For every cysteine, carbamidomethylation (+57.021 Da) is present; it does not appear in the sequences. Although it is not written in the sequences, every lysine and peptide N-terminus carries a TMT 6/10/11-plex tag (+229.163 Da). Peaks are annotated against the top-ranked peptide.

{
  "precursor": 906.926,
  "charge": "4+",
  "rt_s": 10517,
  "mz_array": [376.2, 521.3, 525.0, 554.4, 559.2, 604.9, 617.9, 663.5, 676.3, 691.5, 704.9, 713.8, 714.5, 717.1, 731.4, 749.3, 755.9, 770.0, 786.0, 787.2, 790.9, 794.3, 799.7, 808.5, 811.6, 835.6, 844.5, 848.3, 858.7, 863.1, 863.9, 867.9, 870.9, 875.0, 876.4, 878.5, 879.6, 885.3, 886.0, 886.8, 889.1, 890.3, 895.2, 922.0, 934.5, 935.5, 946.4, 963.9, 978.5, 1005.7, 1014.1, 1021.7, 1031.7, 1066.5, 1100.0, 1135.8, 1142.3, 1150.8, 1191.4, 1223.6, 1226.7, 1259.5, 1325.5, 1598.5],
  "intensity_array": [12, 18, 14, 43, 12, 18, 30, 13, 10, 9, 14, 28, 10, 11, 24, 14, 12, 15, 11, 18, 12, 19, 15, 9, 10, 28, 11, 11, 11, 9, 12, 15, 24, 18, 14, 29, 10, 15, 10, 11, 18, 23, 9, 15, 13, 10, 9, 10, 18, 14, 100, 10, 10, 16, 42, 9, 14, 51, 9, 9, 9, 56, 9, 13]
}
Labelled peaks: 376.2 y1, 731.4 b5, 749.3 y5, 770.0 y14^2, 835.6 y15^2, 878.5 b6, 879.6 b6 isotope, 922.0 b15^2, 934.5 y7, 978.5 b16^2, 1005.7 y8 or y18-NH3^2, 1014.1 y18^2, 1066.5 b8, 1100.0 y20^2, 1150.8 y21^2, 1226.7 b9, 1325.5 b10, 1598.5 b13
Peptide candidates:
#1 GSDELFSTCVTN[Deamidated]GPFIMSSNSASAANGNDSK, probability 95%
PTMs: deamidation on N12
Calculated monoisotopic mass: 3623.6762 Da
Bonds covered: 13 of 30
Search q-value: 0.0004
Source protein: Polypyrimidine tract-binding protein 1 (PTBP1, P26599)
Organism: Homo sapiens
Residues whose order the peaks leave open: G1-L5, S7-T8, N12-G13, P14-F15, S18-A24, A25-N26, G27-S30

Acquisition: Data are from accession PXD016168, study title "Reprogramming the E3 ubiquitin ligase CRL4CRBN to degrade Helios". The origin of the sample is Homo sapiens. Proteins were proteolysed with trypsin. The fragmentation method was CID, and the measurements were made on Orbitrap Fusion Lumos. Expect fragment mass errors of up to 0.5 m/z.